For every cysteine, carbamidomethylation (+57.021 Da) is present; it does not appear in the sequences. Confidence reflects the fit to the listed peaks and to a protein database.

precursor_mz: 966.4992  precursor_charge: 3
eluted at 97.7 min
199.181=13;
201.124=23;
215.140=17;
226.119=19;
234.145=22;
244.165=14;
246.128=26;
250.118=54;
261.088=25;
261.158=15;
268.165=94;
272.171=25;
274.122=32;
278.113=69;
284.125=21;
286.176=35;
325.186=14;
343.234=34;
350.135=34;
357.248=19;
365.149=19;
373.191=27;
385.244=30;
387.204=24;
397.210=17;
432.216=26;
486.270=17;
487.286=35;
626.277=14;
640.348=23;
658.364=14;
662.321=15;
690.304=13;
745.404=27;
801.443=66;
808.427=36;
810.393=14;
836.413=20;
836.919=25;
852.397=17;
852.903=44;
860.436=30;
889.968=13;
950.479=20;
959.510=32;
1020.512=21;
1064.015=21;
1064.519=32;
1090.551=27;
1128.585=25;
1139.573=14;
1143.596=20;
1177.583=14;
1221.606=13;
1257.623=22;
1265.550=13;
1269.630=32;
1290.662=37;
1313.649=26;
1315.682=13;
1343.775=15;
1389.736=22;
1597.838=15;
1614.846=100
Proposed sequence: ATLVCLISDFYPGAVTVAW[Dioxidation]KADGSPVK
Chance of being right: 0.40
Identified fragments:
199.181=13 unassigned;
201.124=23 unassigned;
215.140=17 unassigned;
226.119=19 int. PGA;
234.145=22 unassigned;
244.165=14 unassigned;
246.128=26 unassigned;
250.118=54 unassigned;
261.088=25 unassigned;
261.158=15 unassigned;
268.165=94 b3-18;
272.171=25 unassigned;
274.122=32 unassigned;
278.113=69 unassigned;
284.125=21 unassigned;
286.176=35 b3;
325.186=14 int. PGAV;
343.234=34 y3;
350.135=34 int. SDF;
357.248=19 a4;
365.149=19 unassigned;
373.191=27 int. LVC;
385.244=30 b4;
387.204=24 int. CLI;
397.210=17 unassigned;
432.216=26 unassigned;
486.270=17 unassigned;
487.286=35 y5;
626.277=14 unassigned;
640.348=23 b6-18;
658.364=14 b6;
662.321=15 unassigned;
690.304=13 unassigned;
745.404=27 unassigned;
801.443=66 y8;
808.427=36 unassigned;
810.393=14 unassigned;
836.413=20 unassigned;
836.919=25 unassigned;
852.397=17 unassigned;
852.903=44 unassigned;
860.436=30 unassigned;
889.968=13 unassigned;
950.479=20 unassigned;
959.510=32 unassigned;
1020.512=21 y19^2+;
1064.015=21 y20^2+;
1064.519=32 y20^2+ isotope;
1090.551=27 y10;
1128.585=25 unassigned;
1139.573=14 b21-18^2+;
1143.596=20 unassigned;
1177.583=14 unassigned;
1221.606=13 unassigned;
1257.623=22 unassigned;
1265.550=13 unassigned;
1269.630=32 unassigned;
1290.662=37 y12;
1313.649=26 unassigned;
1315.682=13 unassigned;
1343.775=15 unassigned;
1389.736=22 y13;
1597.838=15 unassigned;
1614.846=100 y16

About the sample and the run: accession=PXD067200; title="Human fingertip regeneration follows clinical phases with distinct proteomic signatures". The sample originates from Homo sapiens. Sample details: material: wound fluid; clinical group: fingertip amputation wound; treatment: silicone finger cap. Proteolysis: trypsin. Spectra were acquired on Q Exactive HF.